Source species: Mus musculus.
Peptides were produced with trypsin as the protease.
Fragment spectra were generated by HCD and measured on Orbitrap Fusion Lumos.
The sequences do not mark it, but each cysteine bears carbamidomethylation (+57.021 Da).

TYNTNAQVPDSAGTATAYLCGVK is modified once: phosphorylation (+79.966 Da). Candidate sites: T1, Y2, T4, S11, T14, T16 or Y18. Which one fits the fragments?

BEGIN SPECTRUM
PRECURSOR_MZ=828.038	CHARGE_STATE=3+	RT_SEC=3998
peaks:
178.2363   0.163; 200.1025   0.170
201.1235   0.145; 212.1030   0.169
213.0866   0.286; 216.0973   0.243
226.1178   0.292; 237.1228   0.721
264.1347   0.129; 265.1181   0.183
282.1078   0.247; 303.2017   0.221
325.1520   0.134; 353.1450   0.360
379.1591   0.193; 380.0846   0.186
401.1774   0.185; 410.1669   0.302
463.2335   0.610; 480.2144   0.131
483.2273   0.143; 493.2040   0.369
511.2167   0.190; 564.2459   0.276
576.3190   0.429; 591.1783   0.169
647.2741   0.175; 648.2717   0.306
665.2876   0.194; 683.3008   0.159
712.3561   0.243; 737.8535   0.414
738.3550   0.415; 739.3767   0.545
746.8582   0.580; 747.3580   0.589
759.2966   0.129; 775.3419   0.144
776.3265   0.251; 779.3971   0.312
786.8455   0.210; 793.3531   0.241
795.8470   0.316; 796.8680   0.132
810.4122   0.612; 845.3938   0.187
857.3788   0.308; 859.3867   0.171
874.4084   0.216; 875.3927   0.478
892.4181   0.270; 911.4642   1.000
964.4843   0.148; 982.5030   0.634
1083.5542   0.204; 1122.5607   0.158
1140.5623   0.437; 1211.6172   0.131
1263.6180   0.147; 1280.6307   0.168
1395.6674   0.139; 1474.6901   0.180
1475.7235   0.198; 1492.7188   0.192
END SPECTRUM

The modified site is S11, giving TYNTNAQVPDS(ph)AGTATAYLCGVK. Agreement with y10 at 1083.5542, y11 at 1140.5623 and y12 at 1211.6172 is found for S11 but not for T14. The signal assigned to y8 at 911.4642, y9 at 982.5030 and y11 at 1140.5623 is compatible with S11 and not with T16. S11, not T4, is consistent with b7 at 793.3531, y15^2 at 795.8470 and b8 at 892.4181.

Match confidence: 99%
Marked peaks: 200.10 (AQ internal); 213.09 (PD internal); 216.10 (NT internal); 237.12 (a2); 265.12 (b2); 303.20 (y3); 379.16 (b3); 380.08 (PDS(ph) internal); 401.18 (NTNA internal); 463.23 (y4); 480.21 (b4); 493.20 (YNTN internal); 576.32 (y5); 647.27 (b6-H2O); 648.27 (b6-NH3); 665.29 (b6); 739.38 (y6); 746.86 (y15-H3PO4^2); 747.36 (y15-H3PO4^2 iso1); 775.34 (b7-H2O); 776.33 (b7-NH3); 786.85 (y15-H2O^2); 793.35 (b7); 795.85 (y15^2); 810.41 (y7); 845.39 (y16^2); 874.41 (b8-H2O); 875.39 (b8-NH3); 892.42 (b8); 911.46 (y8); 964.48 (y9-H2O); 982.50 (y9); 1083.55 (y10); 1122.56 (y11-H2O); 1140.56 (y11); 1211.62 (y12); 1280.63 (y13-H3PO4); 1395.67 (y14-H3PO4); 1492.72 (y15-H3PO4)